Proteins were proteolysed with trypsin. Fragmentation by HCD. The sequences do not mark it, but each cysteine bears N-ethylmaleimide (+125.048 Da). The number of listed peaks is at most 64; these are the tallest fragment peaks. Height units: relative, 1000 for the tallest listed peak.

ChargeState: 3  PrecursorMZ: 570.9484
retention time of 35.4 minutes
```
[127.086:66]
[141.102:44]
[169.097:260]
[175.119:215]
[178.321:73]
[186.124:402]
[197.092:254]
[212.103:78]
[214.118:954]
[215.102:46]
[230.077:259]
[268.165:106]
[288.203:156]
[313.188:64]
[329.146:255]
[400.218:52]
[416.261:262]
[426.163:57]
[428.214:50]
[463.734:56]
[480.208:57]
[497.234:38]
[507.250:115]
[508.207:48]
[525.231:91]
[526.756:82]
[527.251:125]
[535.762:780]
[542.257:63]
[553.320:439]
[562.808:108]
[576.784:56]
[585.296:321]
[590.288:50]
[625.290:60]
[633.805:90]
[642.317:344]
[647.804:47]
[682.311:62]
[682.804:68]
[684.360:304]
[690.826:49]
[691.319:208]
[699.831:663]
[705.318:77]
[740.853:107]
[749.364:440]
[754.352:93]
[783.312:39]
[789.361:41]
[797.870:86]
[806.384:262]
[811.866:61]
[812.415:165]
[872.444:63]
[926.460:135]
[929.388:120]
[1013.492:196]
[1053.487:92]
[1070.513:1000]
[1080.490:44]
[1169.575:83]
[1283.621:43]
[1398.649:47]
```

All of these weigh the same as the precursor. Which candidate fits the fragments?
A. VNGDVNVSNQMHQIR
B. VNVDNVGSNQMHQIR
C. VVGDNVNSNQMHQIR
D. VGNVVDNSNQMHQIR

Choice B, VNVDNVGSNQMHQIR. b and y ions matched in the spectrum: 13 for A, 24 for B, 11 for C and 11 for D.

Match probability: 99%
What each peak is:
* 175.119 = y1
* 186.124 = a2
* 197.092 = b2-NH3
* 214.118 = b2
* 215.102 = VD internal
* 230.077 = DN internal
* 288.203 = y2
* 313.188 = b3
* 329.146 = NVD internal
* 400.218 = a4
* 416.261 = y3
* 428.214 = b4
* 463.734 = y7^2
* 507.250 = y8^2
* 525.231 = b5-NH3
* 526.756 = y9-H2O^2
* 527.251 = y9-NH3^2
* 535.762 = y9^2
* 542.257 = b5
* 553.320 = y4
* 576.784 = y10-NH3^2
* 585.296 = y10^2
* 633.805 = y11-NH3^2
* 642.317 = y11^2
* 684.360 = y5
* 690.826 = y12-H2O^2
* 691.319 = y12-NH3^2
* 699.831 = y12^2
* 740.853 = y13-NH3^2
* 749.364 = y13^2
* 797.870 = y14-NH3^2
* 806.384 = y14^2
* 812.415 = y6
* 926.460 = y7
* 1013.492 = y8
* 1053.487 = y9-NH3
* 1070.513 = y9
* 1169.575 = y10
* 1283.621 = y11
* 1398.649 = y12